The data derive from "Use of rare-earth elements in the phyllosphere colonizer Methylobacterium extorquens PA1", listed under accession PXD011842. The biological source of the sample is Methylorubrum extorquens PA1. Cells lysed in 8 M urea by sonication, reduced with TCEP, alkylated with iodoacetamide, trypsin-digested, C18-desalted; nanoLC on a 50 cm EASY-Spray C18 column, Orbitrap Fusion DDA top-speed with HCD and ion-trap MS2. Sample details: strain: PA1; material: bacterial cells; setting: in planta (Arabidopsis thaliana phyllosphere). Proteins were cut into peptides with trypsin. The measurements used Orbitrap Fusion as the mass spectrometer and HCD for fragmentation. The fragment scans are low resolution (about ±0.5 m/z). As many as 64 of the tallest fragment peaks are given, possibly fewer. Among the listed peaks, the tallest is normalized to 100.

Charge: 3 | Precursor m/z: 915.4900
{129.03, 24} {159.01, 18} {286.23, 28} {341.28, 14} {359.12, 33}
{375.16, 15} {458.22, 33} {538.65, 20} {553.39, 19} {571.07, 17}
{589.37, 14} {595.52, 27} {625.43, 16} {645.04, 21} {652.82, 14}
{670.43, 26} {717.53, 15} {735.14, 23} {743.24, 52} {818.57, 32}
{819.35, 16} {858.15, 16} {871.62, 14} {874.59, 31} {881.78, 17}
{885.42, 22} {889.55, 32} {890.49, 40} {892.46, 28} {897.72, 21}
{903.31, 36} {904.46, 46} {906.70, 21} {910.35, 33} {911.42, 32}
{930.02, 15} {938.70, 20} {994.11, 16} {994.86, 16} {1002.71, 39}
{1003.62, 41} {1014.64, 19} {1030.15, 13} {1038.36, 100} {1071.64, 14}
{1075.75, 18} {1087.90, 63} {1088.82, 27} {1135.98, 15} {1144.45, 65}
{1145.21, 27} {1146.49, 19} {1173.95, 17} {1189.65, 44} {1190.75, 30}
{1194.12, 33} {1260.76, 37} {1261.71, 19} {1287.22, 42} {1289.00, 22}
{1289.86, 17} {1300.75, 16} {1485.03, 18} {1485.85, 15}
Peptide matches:
1. ATGEVLVAEKFDPVVNWATKVDLDK, probability 0.99
Mods: none | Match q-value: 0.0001 | Precursor neutral mass: 2743.448 Da
Annotation:
y18^2	1038.36
y20^2	1144.45
y19^2	1087.90
y13^2	743.24
y10	1189.65
y17^2	1002.71
b12	1260.76
b4	359.12
b5	458.22
y21^2	1194.12
y7	818.57
y8	889.55
y10 iso1	1190.75
y10^2	595.52
b7	670.43
y11^2	645.04
y9^2	538.65
b19^2	1014.64
b12 iso1	1261.71
b6-H2O	553.39
immonium W	159.01
y9	1075.75
y13	1485.03
y6	717.53
y13 iso1	1485.85
y3	375.16
b4-H2O	341.28
y5	589.37
y8-H2O	871.62